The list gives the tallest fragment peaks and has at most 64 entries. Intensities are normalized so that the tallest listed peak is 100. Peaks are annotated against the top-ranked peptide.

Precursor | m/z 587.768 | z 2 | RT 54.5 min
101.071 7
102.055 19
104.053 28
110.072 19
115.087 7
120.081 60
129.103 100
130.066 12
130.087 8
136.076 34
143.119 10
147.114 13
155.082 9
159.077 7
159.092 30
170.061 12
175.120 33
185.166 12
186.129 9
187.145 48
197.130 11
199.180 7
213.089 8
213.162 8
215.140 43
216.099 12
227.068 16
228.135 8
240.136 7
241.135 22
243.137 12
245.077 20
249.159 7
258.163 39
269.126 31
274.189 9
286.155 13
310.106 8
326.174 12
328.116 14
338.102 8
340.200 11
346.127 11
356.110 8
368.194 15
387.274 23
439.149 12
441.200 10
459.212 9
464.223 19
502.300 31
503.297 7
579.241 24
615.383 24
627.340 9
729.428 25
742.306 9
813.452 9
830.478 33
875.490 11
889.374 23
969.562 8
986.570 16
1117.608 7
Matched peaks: 147.114 y1 | 464.223 y4 | 579.241 y5 | 742.306 y6 | 889.374 y7 | 286.155 b2 | 129.103 y1-H2O | 130.087 y1-NH3 | 258.163 a2 | 102.055 imm(E) | 104.053 imm(M) | 120.081 imm(F) | 136.076 imm(Y) | 159.092 imm(W)
Match: WVFYN[Deamidated]GMEK
ID confidence: probable
Modifications: deamidation on N5; Intensity explained: 37%; Bond coverage: 5 of 8; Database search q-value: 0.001; Protein: Glycerol kinase (GUT1, P32190); Location: 644-652; Measured neutral mass: 1173.521 Da; Residues whose order the peaks leave open: W1-V2, G6-E8

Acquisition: The sample material stems from Saccharomyces cerevisiae. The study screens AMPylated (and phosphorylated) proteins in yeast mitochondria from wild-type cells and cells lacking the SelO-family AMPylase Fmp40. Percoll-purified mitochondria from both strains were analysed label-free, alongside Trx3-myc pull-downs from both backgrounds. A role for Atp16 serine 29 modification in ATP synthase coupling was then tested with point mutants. Sample details: material: mitochondria; genotype: wild type; method: Orbitrap Exploris 480, DDA positive mode. For digestion, trypsin was used. Precursors were fragmented using HCD.